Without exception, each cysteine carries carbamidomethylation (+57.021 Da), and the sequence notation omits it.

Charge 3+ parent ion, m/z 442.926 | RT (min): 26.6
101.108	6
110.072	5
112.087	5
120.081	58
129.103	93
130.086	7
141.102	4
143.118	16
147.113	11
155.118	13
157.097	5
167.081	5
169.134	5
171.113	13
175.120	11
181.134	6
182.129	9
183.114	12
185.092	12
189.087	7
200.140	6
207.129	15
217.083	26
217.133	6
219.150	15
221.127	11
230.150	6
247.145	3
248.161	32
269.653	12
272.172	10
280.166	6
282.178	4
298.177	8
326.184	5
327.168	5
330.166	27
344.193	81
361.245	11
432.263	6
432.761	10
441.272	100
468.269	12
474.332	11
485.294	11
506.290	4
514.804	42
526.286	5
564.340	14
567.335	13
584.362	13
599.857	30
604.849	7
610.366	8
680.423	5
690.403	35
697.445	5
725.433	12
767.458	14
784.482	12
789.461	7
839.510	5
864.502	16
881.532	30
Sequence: QAVFPSIVGRPR
Certainty: very high
PTMs: none
Calculated monoisotopic mass: 1325.7568 Da
Backbone bonds with an ion: 10 of 11
Species: Homo sapiens
Order not fixed by the main ion series: G9-R10
Peak identities: 175.120 is y(1), 272.172 is y(2), 485.294 is y(4), 584.362 is y(5), 697.445 is y(6), 784.482 is y(7), 881.532 is y(8), 441.272 is y(8)++, 514.804 is y(9)++, 564.340 is y(10)++, 599.857 is y(11)++, 468.269 is y(4)-NH3, 567.335 is y(5)-NH3, 680.423 is y(6)-NH3, 767.458 is y(7)-NH3, 864.502 is y(8)-NH3, 432.263 is y(8)-H2O++, 432.761 is y(8)-NH3++, 506.290 is y(9)-NH3++, 129.103 is int. VG-CO, 143.118 is int. AV-CO, 157.097 is int. VG, 167.081 is int. PS-H2O, 171.113 is int. AV, 185.092 is int. PS, 219.150 is int. VF-CO, 247.145 is int. VF, 280.166 is int. PSI-H2O, 298.177 is int. PSI, 610.366 is int. PSIVGR, 112.087 is imm. R-NH3, 120.081 is imm. F

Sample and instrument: Source species: Homo sapiens. Sample conditions: material: peripheral blood mononuclear cells; treatment: inflammatory stimulation plus dexamethasone; extract: nuclear proteins; method: Q Exactive LC-MS/MS. Peptide fragmentation: HCD.